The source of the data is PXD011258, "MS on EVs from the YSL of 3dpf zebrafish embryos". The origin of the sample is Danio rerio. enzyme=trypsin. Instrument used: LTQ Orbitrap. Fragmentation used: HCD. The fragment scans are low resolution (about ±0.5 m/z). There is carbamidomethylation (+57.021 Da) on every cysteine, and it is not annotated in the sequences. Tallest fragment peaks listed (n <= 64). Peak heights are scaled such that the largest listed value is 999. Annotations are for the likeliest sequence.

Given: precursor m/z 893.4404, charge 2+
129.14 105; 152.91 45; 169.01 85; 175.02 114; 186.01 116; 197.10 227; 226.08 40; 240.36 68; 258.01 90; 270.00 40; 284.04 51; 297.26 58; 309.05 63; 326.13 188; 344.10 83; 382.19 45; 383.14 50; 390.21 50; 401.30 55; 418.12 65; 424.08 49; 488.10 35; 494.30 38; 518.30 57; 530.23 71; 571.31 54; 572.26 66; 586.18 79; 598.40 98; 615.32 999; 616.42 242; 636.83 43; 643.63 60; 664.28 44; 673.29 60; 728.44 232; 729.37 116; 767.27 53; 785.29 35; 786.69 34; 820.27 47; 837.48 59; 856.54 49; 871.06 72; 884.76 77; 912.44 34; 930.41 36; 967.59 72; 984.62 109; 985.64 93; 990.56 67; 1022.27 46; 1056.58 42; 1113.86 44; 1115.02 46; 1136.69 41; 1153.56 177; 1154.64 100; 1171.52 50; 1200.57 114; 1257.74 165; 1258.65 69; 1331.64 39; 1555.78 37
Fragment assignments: 175.02 y1, 197.10 b2-H2O, 326.13 b3-H2O, 344.10 b3, 383.14 b4-H2O, 390.21 y3, 401.30 b4, 518.30 y5, 586.18 b6, 598.40 y6-NH3, 615.32 y6, 616.42 y6 iso1, 673.29 b7, 728.44 y7, 729.37 y7 iso1, 785.29 b8-NH3, 856.54 y8, 912.44 b9-H2O, 930.41 b9, 967.59 y9-NH3, 984.62 y9, 1153.56 b11-H2O, 1154.64 b11-H2O iso1, 1171.52 b11, 1200.57 y11, 1257.74 y12, 1258.65 y12 iso1
Call: (ac)-ATEGQGSEQKIPGATNR
Est. probability: 80%